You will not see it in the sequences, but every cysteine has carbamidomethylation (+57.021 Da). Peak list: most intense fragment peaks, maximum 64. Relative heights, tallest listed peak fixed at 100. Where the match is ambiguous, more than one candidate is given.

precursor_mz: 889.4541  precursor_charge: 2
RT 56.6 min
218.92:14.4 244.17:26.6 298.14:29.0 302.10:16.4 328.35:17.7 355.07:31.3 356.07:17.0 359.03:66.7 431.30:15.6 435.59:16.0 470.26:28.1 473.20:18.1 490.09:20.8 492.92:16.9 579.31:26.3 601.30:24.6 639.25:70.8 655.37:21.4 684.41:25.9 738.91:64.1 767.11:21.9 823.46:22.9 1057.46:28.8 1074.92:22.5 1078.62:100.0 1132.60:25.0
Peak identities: 244.17 is y2 | 298.14 is internal-EPA | 302.10 is b3 | 470.26 is y4 | 738.91 is y14++ | 1078.62 is y10
Proposed peptide: GDEPAETPLAQAKPEPK
Certainty: 0.90
Modified residues: none; Molecular formula: C77H124N20O28; Calculated monoisotopic mass: 1776.8894 Da; Error: +2.4 ppm; Bonds covered: 4 of 16; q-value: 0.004; From protein: PilZ domain-containing protein (Bd0378, Q6MQT2); Protein's organism: Bdellovibrio bacteriovorus; Observed mass: 1776.894 Da

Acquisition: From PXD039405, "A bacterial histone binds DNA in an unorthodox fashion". Sample conditions: organism: Bdellovibrio bacteriovorus; material: cells; extract: whole cell extract; method: Q Exactive, HCD, 120 min gradient. The proteins were cleaved with trypsin. Fragmentation type: HCD.